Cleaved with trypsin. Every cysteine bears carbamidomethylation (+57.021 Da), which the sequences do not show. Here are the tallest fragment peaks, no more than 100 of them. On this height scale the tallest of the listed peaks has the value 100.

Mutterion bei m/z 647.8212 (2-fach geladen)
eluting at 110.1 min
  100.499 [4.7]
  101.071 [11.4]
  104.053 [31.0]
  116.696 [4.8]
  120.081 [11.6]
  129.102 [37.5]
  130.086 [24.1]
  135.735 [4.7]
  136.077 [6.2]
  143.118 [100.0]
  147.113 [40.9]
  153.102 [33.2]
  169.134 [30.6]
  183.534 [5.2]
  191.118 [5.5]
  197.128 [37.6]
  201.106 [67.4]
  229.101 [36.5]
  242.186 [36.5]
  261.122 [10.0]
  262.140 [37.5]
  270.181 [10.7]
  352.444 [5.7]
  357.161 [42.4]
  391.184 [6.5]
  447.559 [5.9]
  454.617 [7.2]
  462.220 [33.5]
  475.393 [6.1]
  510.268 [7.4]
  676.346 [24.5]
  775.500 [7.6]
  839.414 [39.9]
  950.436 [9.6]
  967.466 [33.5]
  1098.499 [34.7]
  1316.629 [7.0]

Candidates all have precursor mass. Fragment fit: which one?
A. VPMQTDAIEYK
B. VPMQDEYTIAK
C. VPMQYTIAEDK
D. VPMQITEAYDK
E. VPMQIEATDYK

C fits best.

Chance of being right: 99%
Peak assignments: 201.11 is int PM-CO, 357.16 is int PMQ, 147.11 is y1, 839.41 is y7, 197.13 is b2, 129.10 is y1-H2O, 262.14 is y2, 229.10 is int PM, 1098.50 is y9, 967.47 is y8, 462.22 is y4, 104.05 is immonium M, 169.13 is a2, 676.35 is y6, 130.09 is y1-NH3, 101.07 is immonium Q, 950.44 is y8-NH3, 391.18 is y3, 136.08 is immonium Y